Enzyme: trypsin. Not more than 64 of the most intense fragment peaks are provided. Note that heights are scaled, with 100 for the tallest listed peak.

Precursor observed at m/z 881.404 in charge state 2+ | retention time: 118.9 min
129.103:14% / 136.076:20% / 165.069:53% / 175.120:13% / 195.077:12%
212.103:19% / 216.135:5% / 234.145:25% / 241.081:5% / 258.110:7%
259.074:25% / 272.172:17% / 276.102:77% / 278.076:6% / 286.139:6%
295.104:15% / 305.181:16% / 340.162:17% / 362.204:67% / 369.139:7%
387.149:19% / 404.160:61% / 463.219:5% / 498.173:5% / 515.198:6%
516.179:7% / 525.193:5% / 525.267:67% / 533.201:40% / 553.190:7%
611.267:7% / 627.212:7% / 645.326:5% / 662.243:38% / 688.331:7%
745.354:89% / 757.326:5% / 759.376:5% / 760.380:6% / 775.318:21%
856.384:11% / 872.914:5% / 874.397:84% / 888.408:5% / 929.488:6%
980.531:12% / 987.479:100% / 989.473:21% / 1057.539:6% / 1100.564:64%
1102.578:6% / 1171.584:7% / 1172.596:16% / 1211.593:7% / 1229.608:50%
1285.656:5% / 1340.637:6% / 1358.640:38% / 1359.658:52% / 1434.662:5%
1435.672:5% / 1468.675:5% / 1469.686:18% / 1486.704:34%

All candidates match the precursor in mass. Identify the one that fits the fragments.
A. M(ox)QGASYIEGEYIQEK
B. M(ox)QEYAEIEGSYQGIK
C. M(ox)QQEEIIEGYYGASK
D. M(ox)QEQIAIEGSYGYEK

Option C: M(ox)QQEEIIEGYYGASK.

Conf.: confident
Peak identities:
129.103,y1-H2O
136.076,Y immonium
212.103,b2-CH4SO
216.135,y2-H2O
234.145,y2
258.110,internal-QE
259.074,b2-NH3
276.102,b2
305.181,y3
340.162,b3-CH4SO
362.204,y4
369.139,internal-QEE-H2O
387.149,internal-QEE
404.160,b3
463.219,internal-IEGY
515.198,b4-H2O
516.179,b4-NH3
525.267,y5
533.201,b4
662.243,b5
688.331,y6
745.354,y7
757.326,b6-H2O
856.384,y8-H2O
874.397,y8
888.408,b7
987.479,y9
1100.564,y10
1211.593,y11-H2O
1229.608,y11
1340.637,y12-H2O
1358.640,y12
1469.686,y13-NH3
1486.704,y13